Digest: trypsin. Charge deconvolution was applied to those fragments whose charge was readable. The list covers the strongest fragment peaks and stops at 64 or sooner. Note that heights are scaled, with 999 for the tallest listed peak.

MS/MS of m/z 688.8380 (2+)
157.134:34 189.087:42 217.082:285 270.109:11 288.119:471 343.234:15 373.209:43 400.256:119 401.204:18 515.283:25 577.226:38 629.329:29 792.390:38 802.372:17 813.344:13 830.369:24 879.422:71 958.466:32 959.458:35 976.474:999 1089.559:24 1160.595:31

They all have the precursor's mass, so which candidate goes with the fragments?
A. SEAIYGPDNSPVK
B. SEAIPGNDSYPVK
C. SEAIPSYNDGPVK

Candidate C.

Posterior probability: 99%
Ion assignments: a2 at 189.087, b2 at 217.082, b3-H2O at 270.109, b3 at 288.119, y3 at 343.234, a4 at 373.209, y4 at 400.256, b4 at 401.204, y5 at 515.283, internal PSYND at 577.226, y6 at 629.329, y7 at 792.390, y8 at 879.422, y9-H2O at 958.466, y9 at 976.474, y10 at 1089.559, y11 at 1160.595